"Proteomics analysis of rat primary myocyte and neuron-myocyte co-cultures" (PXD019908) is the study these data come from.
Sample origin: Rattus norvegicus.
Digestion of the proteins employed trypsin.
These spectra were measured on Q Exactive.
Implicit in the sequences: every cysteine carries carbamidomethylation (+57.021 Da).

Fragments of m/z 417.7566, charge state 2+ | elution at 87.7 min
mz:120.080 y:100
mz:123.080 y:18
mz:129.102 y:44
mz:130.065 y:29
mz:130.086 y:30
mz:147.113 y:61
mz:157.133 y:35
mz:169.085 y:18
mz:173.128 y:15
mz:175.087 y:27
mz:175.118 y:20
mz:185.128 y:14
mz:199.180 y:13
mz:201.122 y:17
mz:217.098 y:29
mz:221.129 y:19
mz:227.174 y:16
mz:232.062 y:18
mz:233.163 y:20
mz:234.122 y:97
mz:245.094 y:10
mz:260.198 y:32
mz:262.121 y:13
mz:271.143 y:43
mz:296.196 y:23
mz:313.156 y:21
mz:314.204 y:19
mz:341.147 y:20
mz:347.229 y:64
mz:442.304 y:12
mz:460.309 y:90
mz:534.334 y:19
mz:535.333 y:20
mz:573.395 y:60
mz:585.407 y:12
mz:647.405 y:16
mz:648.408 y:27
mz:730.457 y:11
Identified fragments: y1 +K at 147.113; y2 +L at 260.198; y3 +S at 347.229; y4 +L at 460.309; y5 +L at 573.395; b2 +NF at 262.121; y1-H2O at 129.102; y1-NH3 at 130.086; y4-H2O at 442.304; b2-NH3 at 245.094; a2 at 234.122; internal-LS-CO at 173.128; internal-LL-CO at 199.180; internal-LS at 201.122; internal-LL at 227.174; imm(F) at 120.080
Match: NFLLSLK
Match probability: 98%
Chemical formula: C40H67N9O10
Theoretical neutral mass: 833.5011 Da
Bonds covered: 5 of 6
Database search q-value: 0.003
Protein match: Kinectin 1 (Ktn1, A0A8I6A4W2)
Position in protein: 288-294
Species: Rattus norvegicus
Measured neutral mass: 833.499 Da
Residues the ladder does not order: N1-F2